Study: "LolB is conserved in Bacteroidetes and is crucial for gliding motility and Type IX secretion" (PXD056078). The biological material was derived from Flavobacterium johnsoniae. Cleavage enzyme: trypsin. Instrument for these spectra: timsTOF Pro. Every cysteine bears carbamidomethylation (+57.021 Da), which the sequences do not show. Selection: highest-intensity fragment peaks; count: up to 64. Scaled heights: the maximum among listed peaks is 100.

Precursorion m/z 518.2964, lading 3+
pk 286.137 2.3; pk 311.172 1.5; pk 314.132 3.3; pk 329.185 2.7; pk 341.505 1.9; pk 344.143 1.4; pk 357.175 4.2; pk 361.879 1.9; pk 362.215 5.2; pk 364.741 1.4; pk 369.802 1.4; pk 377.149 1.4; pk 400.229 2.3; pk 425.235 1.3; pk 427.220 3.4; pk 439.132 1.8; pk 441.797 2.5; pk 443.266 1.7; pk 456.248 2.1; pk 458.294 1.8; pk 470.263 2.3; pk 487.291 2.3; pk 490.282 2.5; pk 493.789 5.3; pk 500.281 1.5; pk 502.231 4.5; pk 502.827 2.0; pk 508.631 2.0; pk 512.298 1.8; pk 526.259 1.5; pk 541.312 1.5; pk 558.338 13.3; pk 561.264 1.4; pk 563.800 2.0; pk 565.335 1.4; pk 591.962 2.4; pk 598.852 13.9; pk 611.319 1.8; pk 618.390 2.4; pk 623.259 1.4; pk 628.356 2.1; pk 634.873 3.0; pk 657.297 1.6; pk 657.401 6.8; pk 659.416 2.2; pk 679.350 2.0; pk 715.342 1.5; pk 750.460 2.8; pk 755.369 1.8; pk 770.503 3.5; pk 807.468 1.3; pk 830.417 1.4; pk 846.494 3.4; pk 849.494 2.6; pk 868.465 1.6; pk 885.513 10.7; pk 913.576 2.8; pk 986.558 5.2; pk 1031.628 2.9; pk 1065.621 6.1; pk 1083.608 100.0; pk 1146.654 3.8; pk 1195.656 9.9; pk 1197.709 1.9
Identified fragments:
b3	286.137
int. PTD	314.132
b4	357.175
int. IPTD	427.220
y8^2	443.266
b5	470.263
y9^2	493.789
precursor-H2O^3	512.298
y5-NH3	541.312
y5	558.338
y11^2	598.852
y6	657.401
y7	770.503
y8	885.513
y9	986.558
y10-H2O	1065.621
y10	1083.608
Peptide: N[+0.9840]GIAIPTDLVTGKPR
Confidence in the match: probable, 95%
Competing matches: none in contention
PTMs: deamidation on N1
Molecular formula: C68H117N19O22
Mass error: +3.4 ppm
Bonds covered: 8 of 14
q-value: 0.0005
Residues the ladder does not order: N1-I3, T11-R15